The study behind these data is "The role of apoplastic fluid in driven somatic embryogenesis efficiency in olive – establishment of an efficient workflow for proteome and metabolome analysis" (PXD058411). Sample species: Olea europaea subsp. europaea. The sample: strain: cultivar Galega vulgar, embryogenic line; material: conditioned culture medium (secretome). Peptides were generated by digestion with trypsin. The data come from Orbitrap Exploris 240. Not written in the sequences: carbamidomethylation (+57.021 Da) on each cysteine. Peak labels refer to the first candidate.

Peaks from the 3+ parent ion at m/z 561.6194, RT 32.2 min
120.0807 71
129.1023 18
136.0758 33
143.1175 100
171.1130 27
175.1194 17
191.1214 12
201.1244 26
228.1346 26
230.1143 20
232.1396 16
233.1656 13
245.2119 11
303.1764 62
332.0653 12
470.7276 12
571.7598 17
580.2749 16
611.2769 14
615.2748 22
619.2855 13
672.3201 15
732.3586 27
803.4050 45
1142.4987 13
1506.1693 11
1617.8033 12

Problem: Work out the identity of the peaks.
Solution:
mz,ion
143.12,a2
171.11,b2
175.12,y1
201.12,int. LS
228.13,b3
303.18,y2
470.73,y8++
571.76,y10++
615.27,y11++
619.29,y5
732.36,y6
803.41,y7
1142.50,y10

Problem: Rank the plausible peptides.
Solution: GLGLLSSDHALNSDQR
Certainty: near certain, 99%
Competing matches: none

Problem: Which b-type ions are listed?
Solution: b2 and b3.

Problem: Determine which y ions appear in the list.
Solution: y1, y2, y5, y6, y7, y8, y10 and y11.

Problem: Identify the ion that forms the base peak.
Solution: m/z 143.1175 represents a2, namely the first 2 residues (GL), charge 1+, minus CO.